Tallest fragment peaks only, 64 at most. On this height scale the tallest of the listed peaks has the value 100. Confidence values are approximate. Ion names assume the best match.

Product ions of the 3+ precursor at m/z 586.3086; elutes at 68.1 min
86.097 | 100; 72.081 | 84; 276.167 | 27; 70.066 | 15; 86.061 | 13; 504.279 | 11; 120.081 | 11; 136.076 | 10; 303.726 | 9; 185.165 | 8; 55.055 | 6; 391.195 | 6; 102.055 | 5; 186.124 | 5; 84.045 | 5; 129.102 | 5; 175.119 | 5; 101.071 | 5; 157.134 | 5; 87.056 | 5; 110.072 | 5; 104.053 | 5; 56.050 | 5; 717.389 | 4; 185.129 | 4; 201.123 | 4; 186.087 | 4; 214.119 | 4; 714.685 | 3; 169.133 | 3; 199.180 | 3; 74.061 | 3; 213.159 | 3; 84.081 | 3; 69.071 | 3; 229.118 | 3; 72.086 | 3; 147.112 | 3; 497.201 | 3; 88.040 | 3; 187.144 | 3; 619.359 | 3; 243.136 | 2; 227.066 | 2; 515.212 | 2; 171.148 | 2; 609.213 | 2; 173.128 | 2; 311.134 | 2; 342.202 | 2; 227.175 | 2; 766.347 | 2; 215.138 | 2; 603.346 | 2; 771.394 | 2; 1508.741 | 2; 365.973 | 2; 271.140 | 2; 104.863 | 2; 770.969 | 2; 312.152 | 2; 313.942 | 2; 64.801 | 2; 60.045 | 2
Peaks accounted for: 72.081 is Imm-V; 74.061 is Imm-T; 84.045 is Imm-E-H2O; 86.097 is Imm-L/I; 87.056 is Imm-N; 88.040 is Imm-D; 102.055 is a1; 157.134 is internal IA-CO; 175.119 is y1; 185.129 is internal IA; 185.165 is internal LV-CO; 186.087 is internal AN; 186.124 is internal NV-CO; 201.123 is internal VE-CO; 213.159 is internal LV; 214.119 is internal NV; 215.138 is internal EL-CO; 227.066 is b2-H2O; 229.118 is internal VE; 243.136 is internal EL; 271.140 is internal GNV; 276.167 is y2; 342.202 is internal VEL; 391.195 is y3; 497.201 is b5-H2O; 504.279 is y4; 515.212 is b5; 603.346 is y5; 717.389 is y6; 771.394 is y7-NH3
Call: EDGNVELVIANVIDTR 90%
Calculated monoisotopic mass: 1755.9003 Da; Share of listed intensity explained: 69%; Protein's organism: Fructobacillus tropaeoli; Observed mass: 1755.904 Da

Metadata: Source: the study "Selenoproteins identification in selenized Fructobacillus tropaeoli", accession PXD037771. This sample is of Fructobacillus tropaeoli origin. Sample details: strain: CRL 2034; material: cell-free extract; medium: MRSf; time: 24 h growth; extract: size-exclusion chromatography selenium peak fraction, trypsin digest. Protein cleavage by trypsin. Instrument used: Q Exactive HF. Fragmentation used: HCD.